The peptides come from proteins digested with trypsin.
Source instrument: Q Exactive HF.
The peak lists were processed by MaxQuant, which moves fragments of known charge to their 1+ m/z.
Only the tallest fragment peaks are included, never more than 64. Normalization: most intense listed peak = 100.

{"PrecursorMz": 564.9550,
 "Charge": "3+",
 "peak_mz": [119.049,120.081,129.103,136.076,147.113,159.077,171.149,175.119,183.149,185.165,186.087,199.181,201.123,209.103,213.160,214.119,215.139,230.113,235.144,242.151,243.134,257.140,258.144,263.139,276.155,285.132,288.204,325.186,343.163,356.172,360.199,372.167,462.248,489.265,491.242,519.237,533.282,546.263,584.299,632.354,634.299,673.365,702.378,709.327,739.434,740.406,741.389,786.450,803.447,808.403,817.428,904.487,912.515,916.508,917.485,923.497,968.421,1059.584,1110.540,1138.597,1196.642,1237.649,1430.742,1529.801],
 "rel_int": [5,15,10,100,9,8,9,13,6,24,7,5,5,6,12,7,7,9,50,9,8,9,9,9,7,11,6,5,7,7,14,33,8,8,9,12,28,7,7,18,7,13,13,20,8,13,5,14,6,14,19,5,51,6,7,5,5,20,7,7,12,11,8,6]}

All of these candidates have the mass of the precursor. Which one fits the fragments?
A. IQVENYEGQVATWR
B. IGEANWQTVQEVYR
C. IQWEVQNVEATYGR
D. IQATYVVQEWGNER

Answer: A

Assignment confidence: fairly confident, 90%
Peak labels: 175.119 [y1 +R], 462.248 [y3 +TW], 533.282 [y4 +A], 632.354 [y5 +V], 817.428 [y7 +GQ], 242.151 [b2 +IQ], 584.299 [b5 +VEN], 258.144 [y4-H2O++], 546.263 [y9-H2O++], 343.163 [int VEN], 136.076 [Y immonium]